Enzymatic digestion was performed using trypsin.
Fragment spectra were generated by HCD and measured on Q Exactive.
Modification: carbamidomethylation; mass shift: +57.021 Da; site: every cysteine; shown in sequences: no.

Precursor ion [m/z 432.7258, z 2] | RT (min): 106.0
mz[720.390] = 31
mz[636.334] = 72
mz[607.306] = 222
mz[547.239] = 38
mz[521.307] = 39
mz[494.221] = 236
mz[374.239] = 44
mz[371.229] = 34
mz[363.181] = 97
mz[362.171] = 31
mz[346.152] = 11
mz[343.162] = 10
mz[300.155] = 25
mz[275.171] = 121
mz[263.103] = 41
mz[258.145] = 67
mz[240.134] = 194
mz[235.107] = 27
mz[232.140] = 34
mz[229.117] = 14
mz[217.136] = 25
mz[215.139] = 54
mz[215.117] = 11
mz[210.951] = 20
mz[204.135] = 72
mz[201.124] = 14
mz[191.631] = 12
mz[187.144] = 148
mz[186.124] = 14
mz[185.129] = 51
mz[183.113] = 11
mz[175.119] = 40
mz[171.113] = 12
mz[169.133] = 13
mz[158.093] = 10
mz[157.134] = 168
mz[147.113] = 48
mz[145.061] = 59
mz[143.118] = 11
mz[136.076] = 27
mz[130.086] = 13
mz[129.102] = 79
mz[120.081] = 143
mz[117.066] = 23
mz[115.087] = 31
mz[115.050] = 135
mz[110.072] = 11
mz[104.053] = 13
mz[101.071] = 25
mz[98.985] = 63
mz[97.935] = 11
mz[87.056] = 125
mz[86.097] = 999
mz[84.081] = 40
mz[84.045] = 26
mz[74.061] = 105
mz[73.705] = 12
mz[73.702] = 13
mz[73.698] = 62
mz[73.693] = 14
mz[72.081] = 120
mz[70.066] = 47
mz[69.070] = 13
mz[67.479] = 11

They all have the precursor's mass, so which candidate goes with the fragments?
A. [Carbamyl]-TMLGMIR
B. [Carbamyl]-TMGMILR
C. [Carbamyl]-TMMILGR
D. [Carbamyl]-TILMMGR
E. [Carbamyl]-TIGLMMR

D fits best.

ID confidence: 0.90
Peak identities:
Imm-T	74.061
Imm-L/I	86.097
Imm-M	104.053
a1	117.066
b1	145.061
y1-NH3	158.093
y1	175.119
y2	232.140
b2-H2O	240.134
b2	258.145
y3-NH3	346.152
y3	363.181
b3	371.229
y4	494.221
y5	607.306
y6	720.390